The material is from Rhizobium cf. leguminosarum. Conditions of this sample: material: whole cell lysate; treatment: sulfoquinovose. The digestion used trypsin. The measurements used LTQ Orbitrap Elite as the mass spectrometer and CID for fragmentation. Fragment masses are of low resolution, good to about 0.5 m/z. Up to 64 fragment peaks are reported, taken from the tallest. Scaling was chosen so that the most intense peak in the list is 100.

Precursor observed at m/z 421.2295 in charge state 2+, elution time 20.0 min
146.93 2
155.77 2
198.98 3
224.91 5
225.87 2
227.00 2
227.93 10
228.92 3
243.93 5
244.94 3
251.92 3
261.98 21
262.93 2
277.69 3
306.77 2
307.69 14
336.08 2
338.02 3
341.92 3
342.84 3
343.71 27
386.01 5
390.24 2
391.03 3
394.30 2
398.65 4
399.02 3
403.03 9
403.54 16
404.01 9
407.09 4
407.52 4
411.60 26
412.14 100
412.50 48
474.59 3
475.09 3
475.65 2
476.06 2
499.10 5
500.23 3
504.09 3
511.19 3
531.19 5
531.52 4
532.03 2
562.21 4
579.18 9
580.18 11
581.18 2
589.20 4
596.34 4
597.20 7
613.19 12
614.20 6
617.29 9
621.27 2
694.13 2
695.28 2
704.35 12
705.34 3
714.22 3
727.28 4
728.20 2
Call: HSLIESR, very likely
Chemical formula: C35H60N12O12; Intensity explained: 42%; Backbone bonds with an ion: 5 of 6; Order not fixed by the main ion series: S6-R7
Matched peaks: 224.91: b2, 261.98: y2, 338.02: b3, 343.71: y6-H2O^2+, 391.03: y3, 412.14: prec-H2O^2+, 504.09: y4, 562.21: b5-H2O, 580.18: b5, 581.18: b5 isotope, 617.29: y5, 704.35: y6, 705.34: y6 isotope